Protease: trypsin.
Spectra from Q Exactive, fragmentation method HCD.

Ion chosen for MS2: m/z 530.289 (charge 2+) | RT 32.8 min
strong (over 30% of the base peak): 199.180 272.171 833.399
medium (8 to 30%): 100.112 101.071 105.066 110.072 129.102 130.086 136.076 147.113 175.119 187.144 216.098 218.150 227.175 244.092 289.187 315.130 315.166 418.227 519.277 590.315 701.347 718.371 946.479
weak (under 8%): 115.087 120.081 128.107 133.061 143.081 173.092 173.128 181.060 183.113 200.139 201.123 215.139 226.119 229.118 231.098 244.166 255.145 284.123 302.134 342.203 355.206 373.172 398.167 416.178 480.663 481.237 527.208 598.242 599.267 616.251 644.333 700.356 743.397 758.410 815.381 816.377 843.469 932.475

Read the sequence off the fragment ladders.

Precursor m/z 530.289 at 2+ works out to 1058.563 Da neutral mass.

Stepping through the y ions from the C-terminus, beginning from water plus a proton (19.018):
y1 147.113: +128.095 = K
y2 218.150: +71.037 = A
y3 289.187: +71.037 = A
y4 418.227: +129.040 = E
y5 519.277: +101.050 = T
y6 590.315: +71.038 = A
y7 718.371: +128.056 = Q
y8 833.399: +115.028 = D
y9 946.479: +113.080 = L/I
Gap between the last y ion and the whole peptide (MH+): 113.09 = L/I

Series: b; read from: N-terminus; start: a proton (1.007):
b2 227.175: +226.168 = possibly L/I + L/I
b3 342.203: +115.028 = D

LLDQATEAAK is the matched peptide, and its calculated mass is 1058.561 Da. The mass differences alone cannot distinguish L from I.

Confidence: very strong
Ions assigned: 101.071 is immonium Q, 115.087 is int(AA-CO), 129.102 is y1-H2O, 130.086 is y1-NH3, 143.081 is int(AA), 147.113 is y1, 173.092 is int(AT), 199.180 is a2, 200.139 is y2-H2O, 201.123 is y2-NH3, 216.098 is int(DQ-CO), 218.150 is y2, 227.175 is b2, 229.118 is int(LD), 231.098 is int(TE), 244.092 is int(DQ), 284.123 is int(ATE-H2O), 289.187 is y3, 302.134 is int(ATE), 315.130 is int(DQA), 342.203 is b3, 373.172 is int(ATEA), 416.178 is int(DQAT), 418.227 is y4, 519.277 is y5, 590.315 is y6, 700.356 is y7-H2O, 701.347 is y7-NH3, 718.371 is y7, 815.381 is y8-H2O, 816.377 is y8-NH3, 833.399 is y8, 946.479 is y9